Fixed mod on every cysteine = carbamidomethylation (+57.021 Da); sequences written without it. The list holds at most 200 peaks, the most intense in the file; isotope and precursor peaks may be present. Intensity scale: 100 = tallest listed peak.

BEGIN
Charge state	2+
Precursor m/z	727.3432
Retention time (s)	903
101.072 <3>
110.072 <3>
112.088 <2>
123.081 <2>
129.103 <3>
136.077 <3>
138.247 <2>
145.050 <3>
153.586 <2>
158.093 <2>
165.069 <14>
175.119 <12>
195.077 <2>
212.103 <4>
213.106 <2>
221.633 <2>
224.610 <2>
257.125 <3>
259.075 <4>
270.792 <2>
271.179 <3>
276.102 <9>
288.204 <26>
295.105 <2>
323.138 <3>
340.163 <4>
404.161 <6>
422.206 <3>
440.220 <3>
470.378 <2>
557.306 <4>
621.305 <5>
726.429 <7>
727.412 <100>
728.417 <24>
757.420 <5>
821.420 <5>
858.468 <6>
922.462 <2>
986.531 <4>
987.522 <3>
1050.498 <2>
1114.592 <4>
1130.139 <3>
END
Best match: M(ox)QQQTSIAM(ox)DIR (0.99)
Calculated monoisotopic mass: 1452.6701 Da | Matched intensity: 37% | Bond coverage: 7 of 11 | From protein: Putative RsbT co-antagonist protein rsbRA (NITMOv2_2687, A0A0K2GE18) | Location: 1-12 | Species: Nitrospira moscoviensis | Neutral mass: 1452.672 Da
Peak annotations:
| m/z | ion |
|---|---|
| 101.072 | Imm-Q |
| 112.088 | Imm-R-NH3 |
| 158.093 | y1-NH3 |
| 175.119 | y1 |
| 212.103 | b2-CH4SO |
| 257.125 | int QQ |
| 259.075 | b2-NH3 |
| 271.179 | y2-NH3 |
| 276.102 | b2 |
| 288.204 | y2 |
| 340.163 | b3-CH4SO |
| 404.161 | b3 |
| 557.306 | y5-CH4SO |
| 621.305 | y5 |
| 757.420 | y7-CH4SO |
| 821.420 | y7 |
| 858.468 | y8-CH4SO |
| 922.462 | y8 |
| 986.531 | y9-CH4SO |
| 1114.592 | y10-CH4SO |

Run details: Sample organism: Nitrospira moscoviensis. The sample: strain: M-1; genome: NZ_CP011801.1; material: cells; medium: NOB mineral salts medium with nitrite; setting: membrane bioreactor, steady state; extract: membrane protein fraction (DDM solubilised). The protein sample was treated with trypsin for digestion. Instrument | Q Exactive.